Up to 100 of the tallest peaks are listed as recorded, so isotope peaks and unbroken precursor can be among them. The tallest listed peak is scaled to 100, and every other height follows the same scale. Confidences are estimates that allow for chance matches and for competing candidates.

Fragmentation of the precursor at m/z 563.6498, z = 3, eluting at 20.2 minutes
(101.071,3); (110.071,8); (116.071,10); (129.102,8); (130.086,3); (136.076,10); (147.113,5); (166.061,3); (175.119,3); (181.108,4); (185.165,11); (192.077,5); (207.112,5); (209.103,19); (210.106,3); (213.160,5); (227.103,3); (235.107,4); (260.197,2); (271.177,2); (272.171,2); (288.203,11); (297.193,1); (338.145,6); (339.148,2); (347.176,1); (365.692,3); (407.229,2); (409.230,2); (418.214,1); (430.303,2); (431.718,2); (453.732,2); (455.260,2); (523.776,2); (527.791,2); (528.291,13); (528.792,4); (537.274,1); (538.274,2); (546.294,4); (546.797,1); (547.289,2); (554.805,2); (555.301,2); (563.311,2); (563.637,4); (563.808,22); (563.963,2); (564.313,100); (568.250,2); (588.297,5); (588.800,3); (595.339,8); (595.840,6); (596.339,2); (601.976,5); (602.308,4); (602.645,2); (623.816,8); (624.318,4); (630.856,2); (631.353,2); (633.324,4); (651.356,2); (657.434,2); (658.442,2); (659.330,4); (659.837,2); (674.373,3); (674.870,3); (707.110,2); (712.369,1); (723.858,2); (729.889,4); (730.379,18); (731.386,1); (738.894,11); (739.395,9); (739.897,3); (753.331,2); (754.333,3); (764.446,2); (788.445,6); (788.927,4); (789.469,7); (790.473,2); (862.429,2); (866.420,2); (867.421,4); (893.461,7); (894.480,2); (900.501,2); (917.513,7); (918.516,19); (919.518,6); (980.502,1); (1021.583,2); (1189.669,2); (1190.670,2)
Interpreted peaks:
175.119,y1
272.171,y2
409.230,y3
538.274,y4
651.356,y5
764.446,y6
1021.583,y8
1189.669,y10
595.339,y10²⁺
630.856,y11²⁺
674.373,y12²⁺
738.894,y13²⁺
213.160,b2
729.889,y13-H2O²⁺
730.379,y13-NH3²⁺
185.165,a2
297.193,internal PAK
110.071,H immonium
595.840,y10²⁺+i
596.339,y10²⁺+2i
631.353,y11²⁺+i
674.870,y12²⁺+i
739.395,y13²⁺+i
739.897,y13²⁺+2i
1190.670,y10+i
Suggested sequence: IVESAPAKELLEHPR
Reliability: very strong, 99%
Other possibilities: n/a
Chemical formula: C75H125N21O23
Calculated mass: 1687.9257 Da
Precursor error: +1.1 ppm
Bond coverage: 11 of 14
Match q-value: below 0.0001
Protein's organism: Akkermansia muciniphila
Observed mass: 1687.928 Da
Order taken from the database: I1-V2, P6-A7, K8-E9
Probable co-eluting peptide: AHEMVQGLLK [z=2] - y1 147.113, b2 209.103, y2 260.197, b3 338.145, y4 430.303, y6 657.434, b7 753.331, b8 866.420, y8 917.513

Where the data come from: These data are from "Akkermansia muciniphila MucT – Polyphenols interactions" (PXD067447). Organism(s): Akkermansia muciniphila ATCC BAA-835. Digestion protease: trypsin. MS/MS on Orbitrap Exploris 480, fragmentation by HCD.